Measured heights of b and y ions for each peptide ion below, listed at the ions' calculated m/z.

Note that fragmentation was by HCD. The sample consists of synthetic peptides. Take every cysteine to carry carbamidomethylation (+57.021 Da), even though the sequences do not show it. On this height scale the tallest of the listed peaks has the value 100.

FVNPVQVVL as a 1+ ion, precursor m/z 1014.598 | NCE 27
• 231.170 → 4 y2;
• 247.144 → 14 b2;
• 361.187 → 47 b3;
• 458.240 → 22 b4;
• 458.297 → 9 y4;
• 557.308 → 30 b5;
• 654.419 → 45 y6;
• 685.367 → 72 b6;
• 768.461 → 8 y7;
• 784.435 → 100 b7;
• 883.504 → 38 b8

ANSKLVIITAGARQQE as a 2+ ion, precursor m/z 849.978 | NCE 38
• 148.060 → 8 y1;
• 186.087 → 29 b2;
• 273.119 → 18 b3;
• 401.214 → 9 b4;
• 514.298 → 44 b5;
• 560.279 → 5 y4;
• 613.367 → 23 b6;
• 688.337 → 16 y6;
• 759.374 → 19 y7;
• 860.422 → 57 y8;
• 973.506 → 65 y9;
• 1086.590 → 100 y10;
• 1185.659 → 75 y11;
• 1298.743 → 47 y12

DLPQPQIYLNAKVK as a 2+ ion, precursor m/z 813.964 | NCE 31
• 147.113 → 2 y1;
• 229.118 → 5 b2;
• 246.181 → 4 y2;
• 326.171 → 4 b3;
• 374.276 → 3 y3;
• 445.313 → 2 y4;
• 454.230 → 4 b4;
• 559.356 → 5 y5;
• 587.353 → 51 y10++;
• 651.382 → 1 y11++;
• 672.440 → 5 y6;
• 699.909 → 40 y12++;
• 756.451 → 3 y13++;
• 835.504 → 13 y7;
• 948.588 → 10 y8;
• 1076.646 → 3 y9;
• 1173.699 → 100 y10;
• 1301.758 → 3 y11;
• 1398.810 → 6 y12